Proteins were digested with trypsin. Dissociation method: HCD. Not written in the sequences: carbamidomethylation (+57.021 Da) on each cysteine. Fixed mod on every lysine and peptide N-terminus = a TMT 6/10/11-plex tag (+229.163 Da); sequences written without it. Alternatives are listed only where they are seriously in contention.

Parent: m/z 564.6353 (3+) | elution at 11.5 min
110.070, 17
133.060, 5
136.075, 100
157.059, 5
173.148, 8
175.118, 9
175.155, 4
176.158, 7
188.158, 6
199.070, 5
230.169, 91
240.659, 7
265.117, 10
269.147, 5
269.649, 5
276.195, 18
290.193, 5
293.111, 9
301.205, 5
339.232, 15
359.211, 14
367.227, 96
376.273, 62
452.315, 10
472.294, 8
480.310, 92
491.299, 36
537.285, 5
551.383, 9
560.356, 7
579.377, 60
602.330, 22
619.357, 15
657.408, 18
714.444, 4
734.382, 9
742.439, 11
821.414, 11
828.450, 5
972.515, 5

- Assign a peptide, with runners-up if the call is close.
  1. HLVYESDQDK - near certain, 99%

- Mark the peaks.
  Imm-H = 110.070, Imm-Y = 136.075, whole tag = 230.169, b2++ = 240.659, YE-CO internal = 265.117, b3++ = 290.193, YE internal = 293.111, a1 = 339.232, b1 = 367.227, y1 = 376.273, a2 = 452.315, b2 = 480.310, y2 = 491.299, a3 = 551.383, b3 = 579.377, y3-NH3 = 602.330, y3 = 619.357, a4 = 714.444, y4 = 734.382, b4 = 742.439, y5 = 821.414

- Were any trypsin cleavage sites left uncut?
  Zero.